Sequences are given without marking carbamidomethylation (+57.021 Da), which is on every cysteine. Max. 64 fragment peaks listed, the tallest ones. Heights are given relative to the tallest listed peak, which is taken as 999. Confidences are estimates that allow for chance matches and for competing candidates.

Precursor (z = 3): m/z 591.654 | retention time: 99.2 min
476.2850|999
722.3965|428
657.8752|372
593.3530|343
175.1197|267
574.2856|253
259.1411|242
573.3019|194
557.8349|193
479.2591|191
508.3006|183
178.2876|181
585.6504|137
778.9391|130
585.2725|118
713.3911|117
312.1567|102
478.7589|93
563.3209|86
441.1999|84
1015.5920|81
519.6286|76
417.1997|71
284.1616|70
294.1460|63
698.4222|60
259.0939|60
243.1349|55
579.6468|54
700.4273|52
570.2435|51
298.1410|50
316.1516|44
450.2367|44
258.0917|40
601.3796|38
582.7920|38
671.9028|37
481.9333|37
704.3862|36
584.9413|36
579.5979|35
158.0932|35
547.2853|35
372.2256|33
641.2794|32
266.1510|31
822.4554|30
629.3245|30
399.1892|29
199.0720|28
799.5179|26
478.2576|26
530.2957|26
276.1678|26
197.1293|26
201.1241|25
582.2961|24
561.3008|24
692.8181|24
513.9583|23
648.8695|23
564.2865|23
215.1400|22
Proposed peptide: ESIEEAVSEVVNALKR
Posterior probability: 99%
Alternatives: nothing close
Formula: C75H129N21O28 | Calculated monoisotopic mass: 1771.9316 Da | Backbone bonds with an ion: 10 of 15 | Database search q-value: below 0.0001 | Protein: Energy-dependent translational throttle protein EttA (ettA, P0A9W4) | Position in protein: 88-103 | Protein's organism: Escherichia coli | Order not shown by the fragments: S8-E9, N12-K15
Annotation: {"158.0932": "y1-NH3", "175.1197": "y1", "199.0720": "b2-H2O", "201.1241": "int(SI)", "215.1400": "int(IE-CO)", "243.1349": "int(IE)", "259.0939": "int(EE)", "298.1410": "int(VSE-H2O)", "312.1567": "b3-H2O", "316.1516": "int(VSE)", "441.1999": "b4-H2O", "481.9333": "y13 3+", "508.3006": "y9 2+", "519.6286": "y14 3+", "557.8349": "y10 2+", "570.2435": "b5-H2O", "585.6504": "precursor-H2O 3+", "593.3530": "y11 2+", "601.3796": "y5", "641.2794": "b6-H2O", "648.8695": "y12-H2O 2+", "657.8752": "y12 2+", "713.3911": "y13-H2O 2+", "722.3965": "y13 2+", "778.9391": "y14 2+", "799.5179": "y7", "822.4554": "y15 2+", "1015.5920": "y9"}

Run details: The sample was prepared from Escherichia coli. Conditions of this sample: fraction: peptide SEC fraction 10. The digest was prepared with trypsin. For these measurements the instrument was Orbitrap Fusion Lumos and fragmentation was done by HCD.